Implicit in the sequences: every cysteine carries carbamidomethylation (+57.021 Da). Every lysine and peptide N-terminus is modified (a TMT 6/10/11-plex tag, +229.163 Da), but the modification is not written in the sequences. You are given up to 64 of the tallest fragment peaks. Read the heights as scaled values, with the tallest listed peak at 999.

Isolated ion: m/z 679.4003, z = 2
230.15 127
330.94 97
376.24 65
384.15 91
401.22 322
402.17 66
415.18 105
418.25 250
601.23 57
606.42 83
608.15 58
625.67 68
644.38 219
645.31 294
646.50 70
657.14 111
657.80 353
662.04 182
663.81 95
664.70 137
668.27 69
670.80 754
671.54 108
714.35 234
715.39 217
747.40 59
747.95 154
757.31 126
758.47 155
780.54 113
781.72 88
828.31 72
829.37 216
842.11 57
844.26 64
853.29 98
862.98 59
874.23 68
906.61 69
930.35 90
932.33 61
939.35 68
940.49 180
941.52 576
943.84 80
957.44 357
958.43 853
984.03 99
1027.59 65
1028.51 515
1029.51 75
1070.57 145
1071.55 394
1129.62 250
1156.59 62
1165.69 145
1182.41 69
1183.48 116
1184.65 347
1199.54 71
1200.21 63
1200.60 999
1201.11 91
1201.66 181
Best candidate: TSPELAELLR
Confidence: 99%
PTMs: only the fixed ones; Formula: C57[13C]4H105N14[15N]O19; Mass error: +3.3 ppm; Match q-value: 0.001; Source protein: Uncharacterized protein YjbR (yjbR, P0AF51); Observed mass: 1356.786 Da
Peak annotations: 401.22 (y3); 601.23 (y5); 714.35 (y6); 940.49 (y8); 1027.59 (y9); 418.25 (b2); 644.38 (b4); 757.31 (b5); 828.31 (b6); 957.44 (b7); 1070.57 (b8); 1183.48 (b9); 384.15 (y3-NH3); 939.35 (b7-H2O); 1165.69 (b9-H2O); 670.80 (prec-H2O²⁺); 402.17 (y3 M+1)

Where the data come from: Origin (species): Escherichia coli. DH5-alpha E. coli grown in LB, lysed, trypsin-digested, TMT-labelled and multiplexed with varying carrier proteome and BSA; analysed on Orbitrap Fusion by data-dependent MS2 or SPS-MS3 with real-time search. Conditions of this sample: strain: DH5-alpha; material: cell lysate digest; medium: LB broth. Proteins were cut into peptides with trypsin. Measured on Orbitrap Fusion (CID). Low-resolution MS/MS; allow 0.5 m/z on fragment masses.